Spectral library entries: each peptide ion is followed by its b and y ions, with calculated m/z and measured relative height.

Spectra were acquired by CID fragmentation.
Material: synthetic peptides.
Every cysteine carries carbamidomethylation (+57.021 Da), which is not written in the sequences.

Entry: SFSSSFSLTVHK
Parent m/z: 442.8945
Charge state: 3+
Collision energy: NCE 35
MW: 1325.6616
m/z (Th),height,assignment
546.788,1000,y10(2+)
235.108,103,b2
503.272,38,y9(2+)
620.322,18,y11(2+)
459.756,15,y8(2+)
484.288,12,y4
416.240,7,y7(2+)
342.706,7,y6(2+)
322.140,6,b3
597.372,5,y5
383.240,5,y3
147.113,4,y1
684.404,4,y6
409.172,3,b4
284.172,3,y2
242.648,3,y4(2+)
299.190,2,y5(2+)
496.204,2,b5
918.504,1,y8
831.472,1,y7
643.272,1,b6
730.304,1,b7
192.124,1,y3(2+)
1043.504,1,b10
843.388,1,b8
1005.536,1,y9
$$$$

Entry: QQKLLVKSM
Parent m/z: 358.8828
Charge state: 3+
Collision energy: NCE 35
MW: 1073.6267
m/z (Th),height,assignment
464.254,1000,y4
463.295,344,b8(2+)
577.338,151,y5
289.173,135,y5(2+)
365.185,105,y3
306.197,95,b5(2+)
232.631,87,y4(2+)
345.715,73,y6(2+)
409.762,41,y7(2+)
473.791,37,y8(2+)
498.303,35,b4
237.090,27,y2
150.058,25,y1
249.655,21,b4(2+)
257.124,11,b2
385.219,10,b3
183.096,9,y3(2+)
193.113,8,b3(2+)
690.422,8,y6
611.388,3,b5
710.456,2,b6
355.732,2,b6(2+)
$$$$

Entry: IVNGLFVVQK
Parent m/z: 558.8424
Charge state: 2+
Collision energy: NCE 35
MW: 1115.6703
m/z (Th),height,assignment
904.525,1000,y8
620.377,779,y5
497.308,489,b5
473.308,266,y4
213.160,260,b2
790.482,214,y7
374.240,148,y3
452.766,119,y8(2+)
644.377,92,b6
733.461,91,y6
327.203,88,b3
970.572,81,b9
384.224,67,b4
743.445,67,b7
842.513,59,b8
275.171,59,y2
502.300,33,y9(2+)
1003.594,20,y9
367.234,9,y6(2+)
$$$$

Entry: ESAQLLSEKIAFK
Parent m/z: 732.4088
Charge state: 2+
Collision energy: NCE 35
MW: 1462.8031
m/z (Th),height,assignment
822.472,1000,y7
935.556,888,y8
624.372,501,y11(2+)
1048.640,443,y9
606.397,256,y5
365.218,226,y3
1099.599,195,b10
1170.636,193,b11
478.302,188,y4
642.346,159,b6
294.181,158,y2
667.888,157,y12(2+)
529.262,148,b5
1317.705,124,b12
588.853,106,y10(2+)
1176.699,69,y10
416.178,65,b4
858.420,64,b8
986.515,50,b9
659.356,48,b12(2+)
468.282,34,y8(2+)
524.824,30,y9(2+)
288.119,28,b3
1247.736,21,y11
585.822,14,b11(2+)
735.440,12,y6
550.303,10,b10(2+)
411.740,9,y7(2+)
368.224,5,y6(2+)
217.082,4,b2
1334.768,3,y12
$$$$

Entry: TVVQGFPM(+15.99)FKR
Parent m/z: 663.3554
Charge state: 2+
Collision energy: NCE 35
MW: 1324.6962
m/z (Th),height,assignment
563.297,1000,y9(2+)
898.460,533,y7
694.370,486,y5
1026.519,200,y8
513.763,144,y8(2+)
841.439,131,y6
1125.587,107,y9
612.832,59,y10(2+)
450.282,54,y3
201.123,54,b2
300.192,49,b3
449.734,40,y7(2+)
485.272,36,b5
597.318,33,y4
428.250,29,b4
303.214,27,y2
1151.592,25,b10
347.689,14,y5(2+)
1023.497,11,b9
421.223,9,y6(2+)
729.393,7,b7
876.428,6,b8
$$$$

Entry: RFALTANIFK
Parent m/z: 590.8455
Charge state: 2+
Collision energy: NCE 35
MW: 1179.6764
m/z (Th),height,assignment
887.510,1000,b8
774.426,670,b7
1034.578,581,b9
294.181,348,y2
444.259,156,b8(2+)
660.383,113,b6
488.298,106,b4
1024.583,85,y9
407.265,71,y3
387.716,61,b7(2+)
517.793,57,b9(2+)
521.308,53,y4
693.393,48,y6
877.514,37,y8
295.176,37,b5(2+)
375.214,29,b3
806.477,25,y7
512.795,23,y9(2+)
330.695,16,b6(2+)
304.177,14,b2
347.200,10,y6(2+)
403.742,9,y7(2+)
$$$$

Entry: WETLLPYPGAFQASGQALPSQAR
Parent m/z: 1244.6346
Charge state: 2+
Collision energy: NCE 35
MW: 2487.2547
m/z (Th),height,assignment
1845.924,1000,y18
1585.808,648,y16
923.466,406,y18(2+)
558.299,352,y5
1930.970,227,b18
980.008,211,y19(2+)
793.408,116,y16(2+)
1213.628,106,y12
1360.697,96,y13
1014.533,90,y10
903.461,85,b7
1085.570,80,y11
671.383,76,y6
927.501,75,y9
643.345,72,b5
1959.008,50,y19
1431.734,49,y14
1748.871,46,y17
1087.074,43,y21(2+)
742.421,42,y7
1817.886,39,b17
1488.755,35,y15
1474.737,33,b13
1746.849,32,b16
1036.550,32,y20(2+)
870.479,27,y8
1128.572,25,b10
1275.641,23,b11
1561.769,22,b14
1403.699,20,b12
530.261,18,b4
1000.514,13,b8
1618.790,10,b15
417.177,10,b3
607.318,8,y12(2+)
1057.535,8,b9
740.398,7,b6
543.289,6,y11(2+)
374.215,4,y3
461.247,3,y4
716.371,3,y14(2+)
$$$$

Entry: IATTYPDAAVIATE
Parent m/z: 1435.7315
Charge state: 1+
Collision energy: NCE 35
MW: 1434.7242
m/z (Th),height,assignment
886.452,1000,y9
1116.594,496,b11
1003.509,345,b10
1288.678,287,b13
1187.631,235,b12
1049.515,185,y10
1251.610,131,y12
904.441,129,b9
833.404,75,b8
603.335,30,y6
550.287,29,b5
1150.563,23,y11
762.367,21,b7
674.372,19,y7
1322.647,10,y13
789.399,9,y8
532.298,7,y5
$$$$

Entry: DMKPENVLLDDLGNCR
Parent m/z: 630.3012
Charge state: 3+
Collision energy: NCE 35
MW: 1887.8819
m/z (Th),height,assignment
506.214,1000,y4
692.345,596,b12(2+)
849.352,340,y7
449.193,250,y3
814.376,243,b7
720.856,243,b13(2+)
520.776,232,b9(2+)
464.234,229,b8(2+)
619.298,207,y5
927.460,193,b8
578.289,159,b10(2+)
734.325,145,y6
962.436,137,y8
777.877,105,b14(2+)
538.264,98,y9(2+)
481.722,96,y8(2+)
635.803,91,b11(2+)
335.150,85,y2
407.692,79,b7(2+)
375.170,68,b3
1075.520,57,y9
715.308,49,b6
472.222,45,b4
1270.598,41,b11
857.892,34,b15(2+)
425.180,32,y7(2+)
601.265,32,b5
1040.544,29,b9
821.914,19,y14(2+)
310.153,19,y5(2+)
367.666,16,y6(2+)
887.435,13,y15(2+)
1155.571,11,b10
247.075,11,b2
358.158,10,b6(2+)
301.136,9,b5(2+)
225.100,2,y3(2+)
175.119,1,y1
$$$$

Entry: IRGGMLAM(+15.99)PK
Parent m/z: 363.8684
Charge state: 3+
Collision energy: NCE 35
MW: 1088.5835
m/z (Th),height,assignment
462.238,1000,y4
515.276,516,b5
288.165,465,y5(2+)
314.684,451,b6(2+)
244.166,435,y2
488.757,417,y9(2+)
575.322,265,y5
258.142,151,b5(2+)
231.623,130,y4(2+)
350.202,107,b7(2+)
391.201,103,y3
353.685,78,y6(2+)
628.360,62,b6
384.235,38,b4
410.706,22,y8(2+)
270.192,20,b2
382.196,19,y7(2+)
472.246,13,b9(2+)
327.214,10,b3
147.113,8,y1
192.621,3,b4(2+)
699.397,3,b7
196.104,2,y3(2+)
706.363,1,y6
846.432,1,b8
164.111,1,b3(2+)
$$$$

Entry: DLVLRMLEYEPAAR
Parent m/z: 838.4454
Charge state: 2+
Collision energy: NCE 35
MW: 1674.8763
m/z (Th),height,assignment
780.932,1000,y13(2+)
1262.645,377,b10
414.246,296,y4
706.352,228,y6
970.539,186,b8
1079.519,127,y9
948.479,65,y8
1133.602,56,b9
1501.772,53,b13
597.372,45,b5
724.390,40,y12(2+)
674.856,38,y11(2+)
618.314,31,y10(2+)
1235.620,29,y10
728.412,23,b6
1430.735,23,b12
751.390,22,b13(2+)
543.289,20,y5
328.187,17,b3
715.871,15,b12(2+)
841.496,13,b7
441.271,10,b4
567.305,9,b9(2+)
680.352,9,b11(2+)
1359.698,6,b11
418.201,5,y7(2+)
317.193,3,y3
1348.704,3,y11
540.263,3,y9(2+)
1447.773,2,y12
246.156,2,y2
421.252,2,b7(2+)
835.394,1,y7
$$$$

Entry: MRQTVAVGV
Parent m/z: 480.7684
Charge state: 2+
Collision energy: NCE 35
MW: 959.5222
m/z (Th),height,assignment
786.429,1000,b7
422.229,532,b8(2+)
393.718,409,b7(2+)
687.361,405,b6
175.108,355,y2
616.324,308,b5
345.213,224,y4
274.176,187,y3
843.451,136,b8
344.184,36,b6(2+)
444.282,31,y5
517.255,26,b4
288.149,17,b2
673.388,13,y7
416.207,11,b3
545.329,7,y6
415.248,6,y8(2+)
829.489,2,y8
308.665,2,b5(2+)
259.131,1,b4(2+)
$$$$